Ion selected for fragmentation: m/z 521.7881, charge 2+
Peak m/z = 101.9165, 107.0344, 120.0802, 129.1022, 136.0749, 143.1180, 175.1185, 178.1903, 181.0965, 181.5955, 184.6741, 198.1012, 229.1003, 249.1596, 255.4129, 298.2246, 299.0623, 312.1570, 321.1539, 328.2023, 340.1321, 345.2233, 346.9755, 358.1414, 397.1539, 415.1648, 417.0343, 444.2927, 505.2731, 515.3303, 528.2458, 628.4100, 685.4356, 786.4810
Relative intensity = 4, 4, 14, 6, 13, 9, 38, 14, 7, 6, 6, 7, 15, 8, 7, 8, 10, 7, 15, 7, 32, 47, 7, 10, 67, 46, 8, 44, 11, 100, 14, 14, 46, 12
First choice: C(+39.99)LTGLAVGLR
Confidence: 75%
Runners-up: none in contention
Assigned peaks:
- 515.3303: y5
- 397.1539: b4-H2O
- 345.2233: y3
- 415.1648: b4
- 685.4356: y7
- 444.2927: y4
- 175.1185: y1
- 340.1321: b3-H2O
- 229.1003: a2
- 628.4100: y6
- 528.2458: b5
- 786.4810: y8
- 358.1414: b3
- 328.2023: y3-NH3

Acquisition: organism=Homo sapiens. Sample conditions: material: retinal pigment epithelium, organelle-enriched fraction; clinical group: early AMD (Minnesota Grading System stage 2). The peptides result from digestion with trypsin. Spectrometer: Orbitrap Fusion Lumos.